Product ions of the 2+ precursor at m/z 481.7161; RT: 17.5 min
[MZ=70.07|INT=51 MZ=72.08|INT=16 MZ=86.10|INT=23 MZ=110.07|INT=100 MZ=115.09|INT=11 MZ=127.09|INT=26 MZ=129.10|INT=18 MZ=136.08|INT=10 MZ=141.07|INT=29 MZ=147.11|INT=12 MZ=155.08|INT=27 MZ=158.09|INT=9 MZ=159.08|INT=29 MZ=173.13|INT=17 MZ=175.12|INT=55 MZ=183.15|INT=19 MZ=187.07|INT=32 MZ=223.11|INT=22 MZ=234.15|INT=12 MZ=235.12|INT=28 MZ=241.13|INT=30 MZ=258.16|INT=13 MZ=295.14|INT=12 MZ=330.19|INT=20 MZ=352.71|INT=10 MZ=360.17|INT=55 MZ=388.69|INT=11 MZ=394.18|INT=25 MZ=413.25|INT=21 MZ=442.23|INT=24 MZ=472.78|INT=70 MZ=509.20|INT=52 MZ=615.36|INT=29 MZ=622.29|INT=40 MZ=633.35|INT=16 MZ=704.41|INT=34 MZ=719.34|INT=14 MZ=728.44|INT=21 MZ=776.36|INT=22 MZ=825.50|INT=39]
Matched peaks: 147.11 y1, 234.15 y2, 394.18 y3, 509.20 y4, 622.29 y5, 719.34 y6, 360.17 y6^2, 776.36 y7, 388.69 y7^2, 187.07 b2, 129.10 y1-H2O, 159.08 a2, 70.07 imm P, 86.10 imm L/I
Candidates: {"ADGPLDC[Carbamidomethyl]SK": "99%"}
Calculated monoisotopic mass: 961.4175 Da
Mass error: +0.2 ppm
Bonds covered: 7 of 8
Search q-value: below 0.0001
Protein's organism: Frankia alni
Precursor neutral mass: 961.418 Da
Order taken from the database: A1-D2

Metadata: The biological source of the sample is Frankia alni ACN14a. The enzyme used for digestion was trypsin. Source instrument: Q Exactive.